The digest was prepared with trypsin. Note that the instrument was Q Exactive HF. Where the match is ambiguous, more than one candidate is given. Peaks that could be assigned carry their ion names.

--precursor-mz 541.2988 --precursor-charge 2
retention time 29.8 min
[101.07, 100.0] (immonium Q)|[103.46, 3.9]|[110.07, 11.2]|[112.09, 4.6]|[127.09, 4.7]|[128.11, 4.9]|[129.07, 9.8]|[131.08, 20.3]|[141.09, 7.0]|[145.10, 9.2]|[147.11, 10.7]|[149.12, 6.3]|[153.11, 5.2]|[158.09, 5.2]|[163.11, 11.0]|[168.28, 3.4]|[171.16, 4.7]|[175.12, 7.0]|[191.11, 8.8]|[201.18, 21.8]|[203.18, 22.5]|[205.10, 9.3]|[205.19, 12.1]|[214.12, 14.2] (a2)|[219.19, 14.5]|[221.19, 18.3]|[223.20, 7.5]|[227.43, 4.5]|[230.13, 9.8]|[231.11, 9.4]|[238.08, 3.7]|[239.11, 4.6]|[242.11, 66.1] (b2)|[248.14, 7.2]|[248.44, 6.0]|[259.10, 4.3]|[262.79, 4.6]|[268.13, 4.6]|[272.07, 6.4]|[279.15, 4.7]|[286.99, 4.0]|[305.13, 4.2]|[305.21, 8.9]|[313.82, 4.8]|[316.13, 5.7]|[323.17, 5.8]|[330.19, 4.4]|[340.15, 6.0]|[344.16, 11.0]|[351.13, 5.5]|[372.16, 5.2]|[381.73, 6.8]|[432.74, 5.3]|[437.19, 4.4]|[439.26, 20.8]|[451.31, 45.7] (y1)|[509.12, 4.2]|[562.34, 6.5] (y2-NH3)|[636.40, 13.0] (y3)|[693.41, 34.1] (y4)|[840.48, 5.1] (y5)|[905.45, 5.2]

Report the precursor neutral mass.
1080.583 Da, calculated as (m/z − 1.00728) × 2.

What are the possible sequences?
[+42.0106]-AQFGGQK[+304.2054]
Certainty: 0.95

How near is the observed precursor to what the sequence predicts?
theoretical_mz=541.3008; error=-3.7 ppm.

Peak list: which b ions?
b2.

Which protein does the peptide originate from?
Cell division cycle and apoptosis regulator protein 1 (CCAR1, A0A452DL17), residues 2 to 8; it is shared, with other genes numbering 2.